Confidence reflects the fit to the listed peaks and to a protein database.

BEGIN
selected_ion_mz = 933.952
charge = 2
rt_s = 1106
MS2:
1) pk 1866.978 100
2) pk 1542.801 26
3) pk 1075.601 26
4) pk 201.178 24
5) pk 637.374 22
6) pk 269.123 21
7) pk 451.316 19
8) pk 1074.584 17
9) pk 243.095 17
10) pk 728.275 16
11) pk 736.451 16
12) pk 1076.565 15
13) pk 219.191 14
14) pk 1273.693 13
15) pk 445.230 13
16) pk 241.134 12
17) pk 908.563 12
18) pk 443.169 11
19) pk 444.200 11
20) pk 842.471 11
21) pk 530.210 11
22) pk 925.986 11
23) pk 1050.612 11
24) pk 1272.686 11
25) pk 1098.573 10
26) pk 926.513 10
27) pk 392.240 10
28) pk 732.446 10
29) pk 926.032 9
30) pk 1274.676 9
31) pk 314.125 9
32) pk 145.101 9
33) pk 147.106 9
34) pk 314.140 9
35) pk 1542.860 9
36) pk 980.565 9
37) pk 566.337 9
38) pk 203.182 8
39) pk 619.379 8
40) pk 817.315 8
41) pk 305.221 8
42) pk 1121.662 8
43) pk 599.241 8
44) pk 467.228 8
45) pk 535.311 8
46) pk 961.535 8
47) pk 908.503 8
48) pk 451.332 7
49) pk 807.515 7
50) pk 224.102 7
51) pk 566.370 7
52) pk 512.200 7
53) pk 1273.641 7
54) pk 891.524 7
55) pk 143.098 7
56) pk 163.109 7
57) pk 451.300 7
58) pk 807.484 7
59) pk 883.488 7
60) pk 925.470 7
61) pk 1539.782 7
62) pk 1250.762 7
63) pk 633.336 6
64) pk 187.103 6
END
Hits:
#1 (+42.01)-AEAESSEAAATAVADK(+304.21) [confident, 99%]
Modified residues: acetylation on the N-terminus and an iTRAQ 8-plex tag on K16; Intensity explained: 26%; Cleavages seen: 11 of 15; Measured neutral mass: 1865.889 Da
Peak labels:
451.316: y1
566.337: y2
637.374: y3
736.451: y4
807.484: y5
1050.612: y8
1121.662: y9
243.095: b2
314.140: b3
443.169: b4
530.210: b5
817.315: b8
619.379: y3-H2O
891.524: y6-NH3
512.200: b5-H2O
599.241: b6-H2O
728.275: b7-H2O
925.470: p-NH3^2+

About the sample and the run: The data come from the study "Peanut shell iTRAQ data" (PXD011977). The sample was prepared from Arachis hypogaea. Recorded for this sample: run type: fraction series; material: shell; extract: high-pH reversed-phase peptide fraction; itraq channels: mixed treatment conditions. Protease for the digest: trypsin. Data acquired on TripleTOF 5600.